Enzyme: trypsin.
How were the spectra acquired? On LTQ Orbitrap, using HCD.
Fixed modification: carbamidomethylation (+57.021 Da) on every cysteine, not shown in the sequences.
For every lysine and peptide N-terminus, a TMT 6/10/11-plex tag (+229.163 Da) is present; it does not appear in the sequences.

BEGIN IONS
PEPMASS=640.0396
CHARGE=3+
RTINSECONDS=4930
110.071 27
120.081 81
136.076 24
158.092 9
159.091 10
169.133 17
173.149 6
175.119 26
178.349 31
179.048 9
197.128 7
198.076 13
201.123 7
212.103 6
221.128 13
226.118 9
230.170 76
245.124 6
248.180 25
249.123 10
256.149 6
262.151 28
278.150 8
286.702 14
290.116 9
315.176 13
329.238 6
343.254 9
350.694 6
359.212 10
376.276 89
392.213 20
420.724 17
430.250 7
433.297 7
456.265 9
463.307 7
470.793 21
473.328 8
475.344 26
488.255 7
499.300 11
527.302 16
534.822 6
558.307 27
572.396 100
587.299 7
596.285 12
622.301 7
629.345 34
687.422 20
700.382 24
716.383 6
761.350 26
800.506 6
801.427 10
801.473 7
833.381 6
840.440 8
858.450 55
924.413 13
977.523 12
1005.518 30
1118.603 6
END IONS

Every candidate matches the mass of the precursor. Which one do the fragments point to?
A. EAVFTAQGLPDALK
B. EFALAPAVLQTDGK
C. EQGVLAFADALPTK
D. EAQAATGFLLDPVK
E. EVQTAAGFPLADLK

Candidate D. Count of matched b and y ions: 3 for A, 3 for B, 2 for C, 15 for D and 2 for E.

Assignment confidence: 99%
Fragment annotation:
376.276 y1
475.344 y2
572.396 y3
286.702 y3(2+)
687.422 y4
800.506 y5
359.212 b1
430.250 b2
558.307 b3
629.345 b4
700.382 b5
801.427 b6
858.450 b7
1005.518 b8
1118.603 b9
840.440 b7-H2O
977.523 a8
169.133 internal PV-CO
197.128 internal PV
120.081 Imm-F
230.170 intact tag